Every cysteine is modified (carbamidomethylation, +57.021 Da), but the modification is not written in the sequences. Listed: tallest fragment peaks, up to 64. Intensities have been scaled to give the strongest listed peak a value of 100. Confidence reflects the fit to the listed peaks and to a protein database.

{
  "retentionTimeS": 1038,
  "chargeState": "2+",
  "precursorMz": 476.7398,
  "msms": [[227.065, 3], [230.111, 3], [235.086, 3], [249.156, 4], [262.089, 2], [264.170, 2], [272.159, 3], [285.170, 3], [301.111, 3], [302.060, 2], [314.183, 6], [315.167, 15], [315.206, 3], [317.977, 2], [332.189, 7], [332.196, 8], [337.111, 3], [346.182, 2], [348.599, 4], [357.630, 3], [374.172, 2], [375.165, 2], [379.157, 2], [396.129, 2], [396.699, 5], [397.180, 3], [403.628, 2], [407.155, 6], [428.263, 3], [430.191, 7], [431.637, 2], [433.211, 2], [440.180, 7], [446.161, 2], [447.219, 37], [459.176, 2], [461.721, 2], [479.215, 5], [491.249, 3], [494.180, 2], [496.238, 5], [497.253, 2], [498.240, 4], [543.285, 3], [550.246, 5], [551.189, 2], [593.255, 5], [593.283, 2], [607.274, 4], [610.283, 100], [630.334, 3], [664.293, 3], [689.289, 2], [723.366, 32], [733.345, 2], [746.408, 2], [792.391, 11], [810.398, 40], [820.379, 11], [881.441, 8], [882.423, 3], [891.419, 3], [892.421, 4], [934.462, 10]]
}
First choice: AASLYDQGK (confidence 0.99)
Formula: C41H65N11O15
Monoisotopic mass: 951.4662 Da
Precursor mass error: -1.2 ppm
Backbone bonds with an ion: 6 of 8
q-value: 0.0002
Species: Caulobacter vibrioides
Stretches of unproven order: Q7-K9
Assigned peaks: 230.111 b3, 272.159 internal ASL, 314.183 y3-H2O, 315.167 y3-NH3, 332.196 y3, 396.699 y7-H2O 2+, 407.155 internal YDQ, 430.191 y4-NH3, 447.219 y4, 479.215 internal SLYD, 593.255 y5-NH3, 610.283 y5, 723.366 y6, 792.391 y7-H2O, 810.398 y7, 881.441 y8

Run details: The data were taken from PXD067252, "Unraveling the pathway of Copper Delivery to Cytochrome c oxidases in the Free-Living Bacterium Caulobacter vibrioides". Source organism: Caulobacter vibrioides NA1000. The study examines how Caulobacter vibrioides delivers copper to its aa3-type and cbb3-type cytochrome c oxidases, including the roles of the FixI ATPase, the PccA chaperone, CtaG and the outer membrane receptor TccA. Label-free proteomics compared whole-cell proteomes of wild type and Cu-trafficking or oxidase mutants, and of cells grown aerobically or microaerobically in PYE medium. The sample: strain: NA1000; material: whole cells. Enzyme: trypsin. Mass spectrometer used: timsTOF Pro.